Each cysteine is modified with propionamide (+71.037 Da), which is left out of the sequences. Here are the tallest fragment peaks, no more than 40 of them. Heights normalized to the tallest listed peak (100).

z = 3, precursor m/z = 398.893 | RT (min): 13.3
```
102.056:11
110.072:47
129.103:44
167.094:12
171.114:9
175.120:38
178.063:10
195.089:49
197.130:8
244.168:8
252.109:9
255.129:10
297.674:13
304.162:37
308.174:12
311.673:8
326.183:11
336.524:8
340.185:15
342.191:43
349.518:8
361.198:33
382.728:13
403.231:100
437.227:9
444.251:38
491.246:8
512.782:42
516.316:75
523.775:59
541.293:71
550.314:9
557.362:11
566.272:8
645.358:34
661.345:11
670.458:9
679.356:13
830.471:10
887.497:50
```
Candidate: IGHGGKEIVER
Confidence: 0.99
Not ruled out: nothing close
Modified residues: none
Formula: C51H87N17O16
Theoretical neutral mass: 1193.6517 Da
Explained intensity: 76%
Cleavages seen: 9 of 10
Source protein: sulfate adenylyltransferase (SAMN02745219_03055, A0A1M6L4S9)
Protein positions: 4-14
Cleavage: one end was not made by the enzyme
Peak identities: y3 (403.23) | y4 (516.32) | y10²⁺ (541.29) | y8 (887.50) | internal GH (195.09) | Imm-H (110.07) | y9³⁺ (342.19) | y9²⁺ (512.78) | y1 (175.12) | y8²⁺ (444.25) | y2 (304.16) | y5 (645.36) | y10³⁺ (361.20) | b7²⁺ (340.19) | b7 (679.36) | internal GH-CO (167.09) | b3 (308.17) | Imm-E (102.06) | b7-H2O (661.35) | y7 (830.47) | b6 (550.31) | internal GHG (252.11) | b2 (171.11)

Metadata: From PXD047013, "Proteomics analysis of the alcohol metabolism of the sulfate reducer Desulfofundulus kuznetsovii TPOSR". The sample under study is from Desulfofundulus sp. TPOSR. Conditions of this sample: strain: TPOSR (DSM 110707); genome: GCF_011393055.1; material: cells; treatment: lactate (20 mM) as electron donor; time: mid-exponential phase. The digestion used trypsin. Fragment spectra were generated by HCD and measured on Orbitrap Exploris 480.